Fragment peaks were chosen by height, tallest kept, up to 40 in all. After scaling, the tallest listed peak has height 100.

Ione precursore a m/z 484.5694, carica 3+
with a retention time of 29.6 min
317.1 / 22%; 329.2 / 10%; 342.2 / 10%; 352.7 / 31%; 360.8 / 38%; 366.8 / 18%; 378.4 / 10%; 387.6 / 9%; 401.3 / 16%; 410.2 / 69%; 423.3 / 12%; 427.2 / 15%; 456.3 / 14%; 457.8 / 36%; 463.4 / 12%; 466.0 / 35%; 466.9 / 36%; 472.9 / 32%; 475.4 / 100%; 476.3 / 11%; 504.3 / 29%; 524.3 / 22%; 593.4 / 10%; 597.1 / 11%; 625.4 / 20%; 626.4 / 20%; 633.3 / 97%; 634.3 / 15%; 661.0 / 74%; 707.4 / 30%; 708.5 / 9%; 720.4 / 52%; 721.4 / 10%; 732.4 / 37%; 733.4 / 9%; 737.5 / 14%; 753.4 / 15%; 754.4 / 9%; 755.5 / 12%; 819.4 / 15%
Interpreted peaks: {"504.3": "y4", "720.4": "y6", "360.8": "y6++", "732.4": "b6", "366.8": "b6++", "597.1": "b10++", "661.0": "b11++", "329.2": "a3", "401.3": "b7-H2O++ or y7-H2O++", "410.2": "y7++ or b7++", "633.3": "y5 or b5", "819.4": "y7 or b7", "721.4": "y6 M+1", "733.4": "b6 M+1"}
Sequence: KDIEM[+15.9949]VSEDEKI
Chance of being right: 0.99
Mods: oxidation on M5; Theoretical neutral mass: 1450.6861 Da; Matched intensity: 46%; Bonds covered: 4 of 11; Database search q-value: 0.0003; Observed mass: 1450.686 Da; Residues whose order the peaks leave open: K1-V6, S7-E8, D9-E10

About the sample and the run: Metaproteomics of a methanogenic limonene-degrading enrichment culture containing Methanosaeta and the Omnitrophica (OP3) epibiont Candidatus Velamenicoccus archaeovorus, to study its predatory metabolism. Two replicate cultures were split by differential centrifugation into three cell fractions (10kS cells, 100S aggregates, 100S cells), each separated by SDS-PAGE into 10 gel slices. Conditions of this sample: run type: fraction series; organism: Methanosaeta and Candidatus Velamenicoccus archaeovorus (enrichment culture); material: cells; medium: methanogenic medium with limonene as carbon source; fraction: gel slice 10. Digest: trypsin. How were the spectra acquired? On LTQ Orbitrap Velos, using CID. Expect fragment mass errors of up to 0.5 m/z.